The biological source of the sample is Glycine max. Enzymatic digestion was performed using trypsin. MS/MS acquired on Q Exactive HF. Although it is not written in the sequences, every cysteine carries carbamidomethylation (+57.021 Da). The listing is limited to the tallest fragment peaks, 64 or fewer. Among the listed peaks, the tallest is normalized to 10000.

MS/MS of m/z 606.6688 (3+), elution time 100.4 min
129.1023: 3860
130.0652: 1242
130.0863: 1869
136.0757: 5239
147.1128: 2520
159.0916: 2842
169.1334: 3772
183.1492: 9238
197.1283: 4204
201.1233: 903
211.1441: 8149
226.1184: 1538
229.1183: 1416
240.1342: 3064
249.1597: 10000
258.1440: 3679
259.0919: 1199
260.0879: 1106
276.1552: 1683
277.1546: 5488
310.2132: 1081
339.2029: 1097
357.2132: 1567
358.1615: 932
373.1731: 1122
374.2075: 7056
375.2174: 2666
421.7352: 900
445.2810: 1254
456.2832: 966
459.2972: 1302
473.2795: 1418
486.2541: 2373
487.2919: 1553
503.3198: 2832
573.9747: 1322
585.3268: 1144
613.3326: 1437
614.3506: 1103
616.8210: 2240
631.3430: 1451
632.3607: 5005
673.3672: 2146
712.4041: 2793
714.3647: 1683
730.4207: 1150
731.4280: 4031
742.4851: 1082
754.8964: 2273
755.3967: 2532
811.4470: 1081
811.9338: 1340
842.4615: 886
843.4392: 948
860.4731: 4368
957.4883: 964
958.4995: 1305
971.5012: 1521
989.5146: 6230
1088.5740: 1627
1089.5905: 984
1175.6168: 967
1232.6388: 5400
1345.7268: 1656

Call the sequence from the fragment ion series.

The precursor ion (m/z 606.6688, charge 3+) has a neutral mass of 1816.985 Da.

In the y series, reading runs from the C-terminus and begins at water plus a proton (19.018):
y1 147.1128: +128.0950 = K
y2 276.1552: +129.0424 = E
y4 503.3198: +227.1646 = a gap, perhaps K + V
y5 632.3607: +129.0409 = E
y6 731.4280: +99.0673 = V
y7 860.4731: +129.0451 = E
y8 989.5146: +129.0415 = E
y9 1088.5740: +99.0594 = V
y10 1175.6168: +87.0428 = S
y11 1232.6388: +57.0220 = G
y12 1345.7268: +113.0880 = L/I
Subtracting the last y ion from MH+: 472.27 = a gap, left open

The b ladder begins at 1.007 (a proton) and is read from the N-terminus:
b2 197.1283: +196.1210 = a gap, perhaps P + V
b3 310.2132: +113.0849 = L/I
b4 473.2795: +163.0663 = Y
b? 730.4207: +257.1412 = a gap, perhaps E + K, or R + T

From these steps alone: <gap 196.1210>LYLGSVEEVE<gap 227.1646>EK. Read L as L or I.

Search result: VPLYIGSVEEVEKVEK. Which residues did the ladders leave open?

- VP: calculated 196.121, observed 196.1210
- KV: calculated 227.163, observed 227.1646
Its calculated mass is 1816.982 Da, and the precursor gives 1816.985.

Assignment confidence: 0.99
Identified fragments: y1 (147.1128), y2 (276.1552), y4 (503.3198), y5 (632.3607), y6 (731.4280), y7 (860.4731), y8 (989.5146), y9 (1088.5740), y10 (1175.6168), y11 (1232.6388), y11++ (616.8210), y12 (1345.7268), y12++ (673.3672), y13++ (754.8964), y14++ (811.4470), b2 (197.1283), b3 (310.2132), b4 (473.2795), b7 (730.4207), y1-H2O (129.1023), y1-NH3 (130.0863), y2-H2O (258.1440), y3-H2O (357.2132), y5-H2O (614.3506), y7-H2O (842.4615), y7-NH3 (843.4392), y7-H2O++ (421.7352), y8-H2O (971.5012), y8-H2O++ (486.2541), b7-H2O (712.4041), a2 (169.1334), a4 (445.2810), internal-PL-CO (183.1492), internal-VE-CO (201.1233), internal-PL (211.1441), internal-VE (229.1183), internal-LY-CO (249.1597), internal-EE (259.0919), internal-LY (277.1546), internal-VEE (358.1615), internal-GSVE (373.1731), internal-PLY (374.2075), internal-VEKV (456.2832), internal-PLYI (487.2919), internal-PLYIGS (631.3430), Y immonium (136.0757), y13++ isotope (755.3967)